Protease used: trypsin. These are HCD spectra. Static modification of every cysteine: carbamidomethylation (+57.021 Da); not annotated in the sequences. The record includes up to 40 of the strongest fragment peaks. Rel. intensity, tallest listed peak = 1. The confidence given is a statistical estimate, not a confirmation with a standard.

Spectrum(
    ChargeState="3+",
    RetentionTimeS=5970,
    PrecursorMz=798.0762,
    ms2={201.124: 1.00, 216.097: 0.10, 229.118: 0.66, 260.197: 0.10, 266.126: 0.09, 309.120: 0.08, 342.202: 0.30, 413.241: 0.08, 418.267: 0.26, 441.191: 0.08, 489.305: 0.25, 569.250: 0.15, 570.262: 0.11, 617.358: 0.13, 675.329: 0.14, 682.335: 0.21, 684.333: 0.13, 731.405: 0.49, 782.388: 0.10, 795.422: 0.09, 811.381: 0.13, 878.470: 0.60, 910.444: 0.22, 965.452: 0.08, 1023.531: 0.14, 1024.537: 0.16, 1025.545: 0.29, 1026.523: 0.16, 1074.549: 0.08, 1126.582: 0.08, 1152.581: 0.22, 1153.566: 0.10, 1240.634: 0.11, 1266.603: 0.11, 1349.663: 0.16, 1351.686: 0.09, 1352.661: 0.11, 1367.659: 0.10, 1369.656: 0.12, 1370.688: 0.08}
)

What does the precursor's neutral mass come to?
2391.207 Da, from (m/z − 1.00728) × 3.

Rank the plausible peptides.
DLLATMHQIENTFFNQASAIK (prob. 0.99)

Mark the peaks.
y2 at 260.197, y4 at 418.267, y5 at 489.305, y6 at 617.358, y7 at 731.405, y8 at 878.470, y9 at 1025.545, y10 at 1126.582, y11 at 1240.634, y12 at 1369.656, b2 at 229.118, b3 at 342.202, b4 at 413.241, b7 at 782.388, b8 at 910.444, b9 at 1023.531, b10 at 1152.581, b11 at 1266.603, b12 at 1367.659, b12(2+) at 684.333, y12-H2O at 1351.686, y12-NH3 at 1352.661, b12-H2O at 1349.663, b12-H2O(2+) at 675.329, a2 at 201.124, int(NT) at 216.097, int(HQ) at 266.126, int(ATMH) at 441.191, b9 iso1 at 1024.537

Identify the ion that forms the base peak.
At m/z 201.124: a2, corresponding to the first 2 residues (DL), charge 1+, minus CO.

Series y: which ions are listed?
y2, y4, y5, y6, y7, y8, y9, y10, y11 and y12.